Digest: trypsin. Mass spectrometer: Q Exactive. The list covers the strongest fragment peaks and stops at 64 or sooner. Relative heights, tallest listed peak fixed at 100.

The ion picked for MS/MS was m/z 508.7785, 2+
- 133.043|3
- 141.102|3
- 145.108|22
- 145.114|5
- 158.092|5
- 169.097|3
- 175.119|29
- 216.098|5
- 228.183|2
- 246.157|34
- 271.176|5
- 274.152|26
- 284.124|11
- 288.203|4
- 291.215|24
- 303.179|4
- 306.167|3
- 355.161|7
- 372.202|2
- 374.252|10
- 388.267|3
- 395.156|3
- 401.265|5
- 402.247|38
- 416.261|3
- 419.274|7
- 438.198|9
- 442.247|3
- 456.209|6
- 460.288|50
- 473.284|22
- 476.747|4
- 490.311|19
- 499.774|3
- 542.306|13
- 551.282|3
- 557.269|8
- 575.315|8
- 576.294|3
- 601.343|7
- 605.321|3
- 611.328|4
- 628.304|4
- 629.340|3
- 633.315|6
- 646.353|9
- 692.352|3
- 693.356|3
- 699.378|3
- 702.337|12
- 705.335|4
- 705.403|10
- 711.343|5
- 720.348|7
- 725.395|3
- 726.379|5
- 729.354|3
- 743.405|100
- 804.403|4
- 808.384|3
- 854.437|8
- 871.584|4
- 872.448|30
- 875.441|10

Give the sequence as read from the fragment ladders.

With a charge of 2+, the precursor at m/z 508.7785 amounts to 1015.542 Da as a neutral molecule.

y-ion series, C-terminus onward, starting at 19.018 (water plus a proton):
y1 175.119: +156.101 = R
y2 288.203: +113.084 = L/I
y4 460.288: +172.085 = a gap that fits A + T (order open)
y5 575.315: +115.027 = D
y6 646.353: +71.038 = A
y7 743.405: +97.052 = P
Remainder from the last y ion to MH+: 273.14 = E with the terminal +144.10

b ions: N-terminus first, starting mass one proton (1.007):
b1 274.152: +273.145 = E with the terminal +144.10
b3 442.247: +168.095 = a gap that fits A + P (order open)
b4 557.269: +115.022 = D
b5 628.304: +71.035 = A
b6 729.354: +101.050 = T
Taking water and the last b ion from MH+ leaves 269.19 = a gap that fits L/I + R (order open)

The spectrum is assigned to (itraq4)-EPADATIR, calculated mass 1015.542 Da. The masses do not tell L from I, so that choice is not read from the ladders.

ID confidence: confident
Identified fragments:
  175.119 y(1)
  288.203 y(2)
  460.288 y(4)
  575.315 y(5)
  646.353 y(6)
  743.405 y(7)
  372.202 y(7)²⁺
  274.152 b(1)
  442.247 b(3)
  557.269 b(4)
  628.304 b(5)
  729.354 b(6)
  158.092 y(1)-NH3
  271.176 y(2)-NH3
  725.395 y(7)-H2O
  726.379 y(7)-NH3
  711.343 b(6)-H2O
  246.157 a(1)
  499.774 parent-H2O²⁺
  141.102 PA-CO internal
  169.097 PA internal
  284.124 PAD internal
  355.161 PADA internal
  456.209 PADAT internal
  145.108 cleaved tag